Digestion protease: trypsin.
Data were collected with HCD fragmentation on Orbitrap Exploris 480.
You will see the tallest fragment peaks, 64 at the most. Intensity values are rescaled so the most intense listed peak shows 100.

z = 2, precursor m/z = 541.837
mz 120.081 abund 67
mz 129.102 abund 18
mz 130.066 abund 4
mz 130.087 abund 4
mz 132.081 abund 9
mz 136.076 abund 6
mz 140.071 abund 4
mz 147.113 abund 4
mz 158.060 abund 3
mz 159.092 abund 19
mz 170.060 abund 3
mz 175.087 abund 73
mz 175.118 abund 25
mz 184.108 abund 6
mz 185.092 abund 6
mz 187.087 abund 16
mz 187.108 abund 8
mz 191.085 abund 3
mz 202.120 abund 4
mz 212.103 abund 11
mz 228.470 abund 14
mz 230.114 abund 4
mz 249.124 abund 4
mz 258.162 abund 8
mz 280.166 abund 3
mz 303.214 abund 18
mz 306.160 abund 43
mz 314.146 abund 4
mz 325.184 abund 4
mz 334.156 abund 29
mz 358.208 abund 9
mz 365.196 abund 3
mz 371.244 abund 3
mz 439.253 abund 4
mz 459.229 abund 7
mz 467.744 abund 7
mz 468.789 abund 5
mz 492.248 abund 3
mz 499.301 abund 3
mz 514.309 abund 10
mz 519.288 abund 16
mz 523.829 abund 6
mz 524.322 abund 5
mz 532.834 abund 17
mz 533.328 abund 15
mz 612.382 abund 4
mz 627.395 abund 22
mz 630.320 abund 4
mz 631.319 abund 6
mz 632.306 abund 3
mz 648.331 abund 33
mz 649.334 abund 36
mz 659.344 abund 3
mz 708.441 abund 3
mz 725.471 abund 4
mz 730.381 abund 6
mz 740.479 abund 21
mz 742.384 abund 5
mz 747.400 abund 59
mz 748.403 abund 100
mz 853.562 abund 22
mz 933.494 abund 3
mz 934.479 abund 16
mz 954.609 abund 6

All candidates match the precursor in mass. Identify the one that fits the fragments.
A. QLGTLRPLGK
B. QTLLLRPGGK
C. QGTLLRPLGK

Candidate B: QTLLLRPGGK. The counts of b and y ions that match are 3 for A, 10 for B and 3 for C.

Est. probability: 0.99
Fragment matches: 147.11 y1, 358.21 y4, 514.31 y5, 627.40 y6, 740.48 y7, 853.56 y8, 954.61 y9, 230.11 b2, 725.47 b6, 468.79 b9^2, 129.10 y1-H2O, 130.09 y1-NH3, 187.11 y2-NH3, 212.10 b2-H2O, 325.18 b3-H2O, 439.25 b4-NH3, 708.44 b6-NH3, 202.12 a2, 532.83 prec-H2O^2, 533.33 prec-NH3^2